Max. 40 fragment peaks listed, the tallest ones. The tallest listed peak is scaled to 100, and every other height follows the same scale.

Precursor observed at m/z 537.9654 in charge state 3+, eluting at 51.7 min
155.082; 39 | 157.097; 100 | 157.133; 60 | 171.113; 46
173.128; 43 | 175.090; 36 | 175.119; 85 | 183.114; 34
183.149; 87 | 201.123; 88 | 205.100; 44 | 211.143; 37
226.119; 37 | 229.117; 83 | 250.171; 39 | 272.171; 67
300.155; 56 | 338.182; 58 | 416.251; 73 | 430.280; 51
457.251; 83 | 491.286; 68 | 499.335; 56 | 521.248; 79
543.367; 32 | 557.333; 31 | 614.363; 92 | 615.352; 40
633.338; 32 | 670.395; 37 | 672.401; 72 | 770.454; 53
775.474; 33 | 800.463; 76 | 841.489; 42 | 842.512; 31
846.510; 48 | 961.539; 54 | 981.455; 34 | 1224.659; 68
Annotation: y1 at 175.119; y7 at 800.463; y6 at 672.401; y4 at 430.280; y5 at 543.367; y10 2+ at 557.333
Putative peptide: QAAIDAGK[Carbamidomethyl]QEIALAR - 0.35
Observed mass: 1610.874 Da

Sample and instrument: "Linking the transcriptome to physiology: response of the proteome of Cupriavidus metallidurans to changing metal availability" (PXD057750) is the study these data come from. Organism: Cupriavidus metallidurans CH34. Sample conditions: medium: Tris-buffered mineral salt medium with sodium gluconate. Enzymatic digestion was performed using trypsin. Fragmentation by HCD; spectra measured on Orbitrap Exploris 480.